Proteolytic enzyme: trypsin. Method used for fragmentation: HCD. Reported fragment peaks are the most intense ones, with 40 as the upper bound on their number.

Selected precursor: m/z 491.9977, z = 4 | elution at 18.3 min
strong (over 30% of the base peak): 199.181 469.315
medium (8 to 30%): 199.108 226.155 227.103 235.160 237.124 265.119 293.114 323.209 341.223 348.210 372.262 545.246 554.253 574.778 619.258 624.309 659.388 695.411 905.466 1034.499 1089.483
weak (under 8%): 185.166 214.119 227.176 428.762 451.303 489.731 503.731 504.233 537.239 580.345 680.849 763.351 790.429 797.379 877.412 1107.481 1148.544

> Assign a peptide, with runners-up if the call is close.
YEDKLNNETYPEPPKK (0.99)

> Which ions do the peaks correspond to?
469.32 y_4 | 695.41 y_6 | 372.26 y_3 | 226.16 PK internal | 265.12 a_2 | 227.10 PE internal | 323.21 PPK internal | 235.16 y_4++ | 348.21 y_6++ | 199.11 PE-CO internal | 293.11 b_2 | 554.25 b_9++ | 545.25 b_9-H2O++ | 1089.48 b_9-H2O | 877.41 b_7 | 580.35 y_5-H2O | 503.73 b_8++ | 451.30 y_4-H2O

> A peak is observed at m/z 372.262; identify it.
For m/z 372.262, the assignment is y_3: the last 3 residues (PKK), charge 1+.